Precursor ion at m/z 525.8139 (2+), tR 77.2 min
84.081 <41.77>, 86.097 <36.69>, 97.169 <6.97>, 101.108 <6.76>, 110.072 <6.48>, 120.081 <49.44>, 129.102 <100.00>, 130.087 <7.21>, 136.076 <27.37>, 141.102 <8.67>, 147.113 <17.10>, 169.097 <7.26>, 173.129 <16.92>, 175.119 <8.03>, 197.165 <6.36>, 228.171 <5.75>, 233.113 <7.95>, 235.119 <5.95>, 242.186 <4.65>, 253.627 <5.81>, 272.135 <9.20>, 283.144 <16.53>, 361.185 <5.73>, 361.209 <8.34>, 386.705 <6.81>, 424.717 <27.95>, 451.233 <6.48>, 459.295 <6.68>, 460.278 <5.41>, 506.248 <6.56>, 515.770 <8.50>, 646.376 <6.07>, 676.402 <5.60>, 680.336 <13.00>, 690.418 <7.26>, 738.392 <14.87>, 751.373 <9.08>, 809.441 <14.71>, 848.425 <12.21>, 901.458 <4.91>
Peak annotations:
233.113 → y2
361.209 → y3
460.278 → y4
646.376 → y6
809.441 → y7
242.186 → b2
690.418 → b6
459.295 → b8^2
101.108 → a1
84.081 → immonium K-17
86.097 → immonium L/I
136.076 → immonium Y
Putative peptide: KIYSVVKVD
Probability correct: 99%
Formula: C49H83N11O14
Calculated monoisotopic mass: 1049.6121 Da
Precursor mass error: +1.1 ppm
Share of listed intensity explained: 30%
Bonds covered: 6 of 8
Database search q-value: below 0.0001
Protein: Transmembrane 9 superfamily member (TM9SF2, Q9VIK1)
Taxon: Drosophila melanogaster
Neutral mass: 1049.613 Da

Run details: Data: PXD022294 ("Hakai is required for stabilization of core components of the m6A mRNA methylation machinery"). Source organism: Drosophila melanogaster. Experimental condition: strain: S2R+; material: cells; genotype: control knockdown (lacZ dsRNA). The proteins underwent trypsin digestion. Spectra were recorded on Q Exactive Plus using HCD fragmentation.